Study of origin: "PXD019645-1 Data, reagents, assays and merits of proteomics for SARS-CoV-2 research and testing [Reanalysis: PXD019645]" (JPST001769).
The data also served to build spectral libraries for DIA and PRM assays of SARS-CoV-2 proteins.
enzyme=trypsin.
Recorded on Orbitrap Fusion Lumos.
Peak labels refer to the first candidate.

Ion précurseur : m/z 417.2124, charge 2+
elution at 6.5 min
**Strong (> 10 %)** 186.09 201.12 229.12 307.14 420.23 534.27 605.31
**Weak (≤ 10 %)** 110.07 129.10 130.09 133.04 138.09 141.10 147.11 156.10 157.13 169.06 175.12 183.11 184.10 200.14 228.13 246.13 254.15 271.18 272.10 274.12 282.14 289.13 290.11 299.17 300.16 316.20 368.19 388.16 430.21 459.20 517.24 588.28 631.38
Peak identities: 147.11 [y1]; 307.14 [y2]; 420.23 [y3]; 534.27 [y4]; 605.31 [y5]; 229.12 [b2]; 300.16 [b3]; 129.10 [y1-H2O]; 130.09 [y1-NH3]; 289.13 [y2-H2O]; 290.11 [y2-NH3]; 517.24 [y4-NH3]; 588.28 [y5-NH3]; 282.14 [b3-H2O]; 201.12 [a2]; 186.09 [int. AN]; 200.14 [int. NI-CO]; 228.13 [int. NI]; 246.13 [int. IC[Carbamidomethyl]-CO]; 274.12 [int. IC[Carbamidomethyl]]; 299.17 [int. LAN]; 388.16 [int. NIC[Carbamidomethyl]]; 459.20 [int. ANIC[Carbamidomethyl]]; 133.04 [C(cam) immonium]
Candidates:
1) DLANIC[Carbamidomethyl]K (almost certain, 98%)
PTMs: carbamidomethylation on C6
Elemental formula: C34H60N10O12S
Precursor mass error: -1.2 ppm
Neutral mass: 832.410 Da
Stretches of unproven order: D1-L2